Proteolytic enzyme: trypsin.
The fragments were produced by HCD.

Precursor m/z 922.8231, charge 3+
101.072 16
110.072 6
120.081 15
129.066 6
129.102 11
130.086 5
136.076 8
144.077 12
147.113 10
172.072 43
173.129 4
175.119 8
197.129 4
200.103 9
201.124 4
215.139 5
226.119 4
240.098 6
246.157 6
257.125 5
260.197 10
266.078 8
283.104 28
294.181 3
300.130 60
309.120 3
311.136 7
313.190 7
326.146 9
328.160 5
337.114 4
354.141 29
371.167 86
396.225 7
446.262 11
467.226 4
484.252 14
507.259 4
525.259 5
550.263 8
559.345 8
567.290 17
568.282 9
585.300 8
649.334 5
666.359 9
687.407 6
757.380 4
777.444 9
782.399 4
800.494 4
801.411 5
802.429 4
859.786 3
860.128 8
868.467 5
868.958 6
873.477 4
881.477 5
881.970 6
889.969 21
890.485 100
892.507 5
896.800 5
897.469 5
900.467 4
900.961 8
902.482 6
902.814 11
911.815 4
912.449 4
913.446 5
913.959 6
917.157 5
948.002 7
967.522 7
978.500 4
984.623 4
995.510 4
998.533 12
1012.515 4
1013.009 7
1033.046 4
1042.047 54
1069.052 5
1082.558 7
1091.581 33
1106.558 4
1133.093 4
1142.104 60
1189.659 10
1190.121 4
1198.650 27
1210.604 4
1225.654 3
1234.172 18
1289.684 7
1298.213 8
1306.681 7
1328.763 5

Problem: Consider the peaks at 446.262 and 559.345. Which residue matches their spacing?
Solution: Peak-to-peak difference 113.083; matches leucine or isoleucine (L/I), residue mass 113.084.

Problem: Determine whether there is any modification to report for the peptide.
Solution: Yes. Modification list: carbamylation on the N-terminus.

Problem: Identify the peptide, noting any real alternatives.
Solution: [Carbamyl]-QQALTVSTDPEHRFELALQLGELK
Confidence in the match: 0.99

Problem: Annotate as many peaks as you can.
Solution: y1 +K at 147.113, y2 +L at 260.197, y4 +GE at 446.262, y5 +L at 559.345, y6 +Q at 687.407, y7 +L at 800.494, y13(2+) at 777.444, y15(2+) +PE at 890.485, y16(2+) +D at 948.002, y17(2+) +T at 998.533, y18(2+) +S at 1042.047, y19(2+) +V at 1091.581, y20(2+) +T at 1142.104, y21(2+) +L at 1198.650, y22(2+) +A at 1234.172, b1 +[Carbamyl]-Q at 172.072, b2 +Q at 300.130, b3 +A at 371.167, b4 +L at 484.252, b5 +T at 585.300, y1-H2O at 129.102, y1-NH3 at 130.086, y18-H2O(2+) at 1033.046, y20-H2O(2+) at 1133.093, y22-NH3(2+) at 1225.654, y23-NH3(2+) at 1289.684, b2-NH3 at 283.104, b3-NH3 at 354.141, b4-NH3 at 467.226, b5-H2O at 567.290, b6-H2O at 666.359, a1 at 144.077, int TV-CO at 173.129, int LT-H2O at 197.129, int QA at 200.103, int TV at 201.124, int LT at 215.139, int QAL at 313.190, imm(Q) at 101.072, imm(H) at 110.072, imm(F) at 120.081

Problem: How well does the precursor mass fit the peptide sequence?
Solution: The m/z should be 922.8189 in theory, so the error is +4.6 ppm.

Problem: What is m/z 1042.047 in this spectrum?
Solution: The peak at m/z 1042.047 is y18(2+): the last 18 residues (STDPEHRFELALQLGELK), charge 2+.

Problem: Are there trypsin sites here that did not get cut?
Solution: missed=1; after R13.

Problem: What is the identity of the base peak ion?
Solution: The peak at m/z 890.485 comes from y15(2+), that is, the last 15 residues (PEHRFELALQLGELK), charge 2+.